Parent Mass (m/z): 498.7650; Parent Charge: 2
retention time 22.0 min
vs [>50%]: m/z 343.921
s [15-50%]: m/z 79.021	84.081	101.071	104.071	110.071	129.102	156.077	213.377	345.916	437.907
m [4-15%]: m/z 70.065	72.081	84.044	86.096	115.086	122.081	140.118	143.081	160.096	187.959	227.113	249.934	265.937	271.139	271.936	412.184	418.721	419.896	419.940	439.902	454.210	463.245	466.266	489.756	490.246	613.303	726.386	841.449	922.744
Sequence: AAQITREAH
Reliability: 0.99
Lower-ranked matches: none close
Modified residues: none; Calculated mass: 995.5148 Da; Mass error: +0.6 ppm; Backbone bonds with an ion: 6 of 8; Protein: Translation machinery-associated protein 16 (TMA16, Q96EY4); Measured neutral mass: 995.515 Da; Stretches of unproven order: T5-E7
Assignments:
- 156.077: y1 +H
- 227.113: y2 +A
- 613.303: y5 +TRE
- 726.386: y6 +I
- 463.245: y8(2+) +AQ
- 143.081: b2 +AA
- 271.139: b3 +Q
- 841.449: b8
- 418.721: y7-H2O(2+)
- 115.086: a2
- 489.756: p-H2O(2+)
- 490.246: p-NH3(2+)
- 84.044: immonium E-H2O
- 86.096: immonium L/I
- 101.071: immonium Q
- 110.071: immonium H

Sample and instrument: The study's record names Homo sapiens and Human immunodeficiency virus 1. The study examines how HLA-C*12:02-restricted CD8+ T cells select an HIV-1 Pol escape mutant (PolV472A) and how KIR2DL2+ NK cells recognise cells infected with it. HLA class I immunopeptidomes were profiled from CD4.221-C*12:02 cells infected with wild-type NL4-3 or the PolV472A mutant virus, each sample split into odd and even HPLC fraction pools. Recorded for this sample: strain: CD4.221-C*12:02; material: B lymphoblastoid cells; treatment: HIV-1 NL4-3 infection; genotype: virus wild type; time: 3 days post infection; extract: HLA class I peptides (W6/32 immunoprecipitation); fraction: even fraction pool. Was there a digestion step? No, the peptides were measured without protease treatment. MS used: Q Exactive HF.